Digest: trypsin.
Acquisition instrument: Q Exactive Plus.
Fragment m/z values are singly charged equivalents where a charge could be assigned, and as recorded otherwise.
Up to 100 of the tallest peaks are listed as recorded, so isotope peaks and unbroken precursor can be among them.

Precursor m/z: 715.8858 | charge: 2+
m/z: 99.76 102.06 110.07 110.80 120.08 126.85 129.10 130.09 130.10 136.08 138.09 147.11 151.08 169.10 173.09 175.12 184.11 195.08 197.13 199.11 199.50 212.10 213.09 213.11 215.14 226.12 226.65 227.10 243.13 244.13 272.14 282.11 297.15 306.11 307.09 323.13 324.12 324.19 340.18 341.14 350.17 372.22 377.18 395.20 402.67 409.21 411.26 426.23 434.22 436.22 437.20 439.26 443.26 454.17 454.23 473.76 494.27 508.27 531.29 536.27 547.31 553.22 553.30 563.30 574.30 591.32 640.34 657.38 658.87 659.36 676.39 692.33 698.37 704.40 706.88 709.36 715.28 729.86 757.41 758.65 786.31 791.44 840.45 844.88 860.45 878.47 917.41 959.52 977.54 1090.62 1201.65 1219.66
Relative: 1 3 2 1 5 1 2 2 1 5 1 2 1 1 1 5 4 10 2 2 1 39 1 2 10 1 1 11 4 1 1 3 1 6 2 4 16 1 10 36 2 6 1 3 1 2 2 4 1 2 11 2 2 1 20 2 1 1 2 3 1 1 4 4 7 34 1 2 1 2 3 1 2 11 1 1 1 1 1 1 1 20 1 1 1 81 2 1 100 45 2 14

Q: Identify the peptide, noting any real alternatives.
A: NPEIVSSLPVGYR
Estimated probability: 0.99

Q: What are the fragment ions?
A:
175.12,y1
395.20,y3
494.27,y4
591.32,y5
704.40,y6
791.44,y7
878.47,y8
977.54,y9
1090.62,y10
1219.66,y11
658.87,y12 2+
212.10,b2
341.14,b3
454.23,b4
840.45,b8
574.30,y5-NH3
959.52,y9-H2O
1201.65,y11-H2O
195.08,b2-NH3
323.13,b3-H2O
324.12,b3-NH3
436.22,b4-H2O
437.20,b4-NH3
536.27,b5-NH3
709.36,b7-H2O
184.11,a2
426.23,a4
706.88,p-H2O 2+
197.13,PV internal
199.11,PE-CO internal
215.14,EI-CO internal
227.10,PE internal
243.13,EI internal
340.18,PEI internal
439.26,PEIV internal
102.06,imm E
136.08,imm Y
213.11,b2 isotope

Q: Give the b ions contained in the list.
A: b2, b3, b4 and b8.

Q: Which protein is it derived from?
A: Amino acid/amide ABC transporter substrate-binding protein, HAAT family (SAMN05444388_105126, A0A1M5NUA1), residues 191 to 203.

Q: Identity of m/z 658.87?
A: You are looking at y12 2+ at m/z 658.87, which corresponds to the last 12 residues (PEIVSSLPVGYR), charge 2+.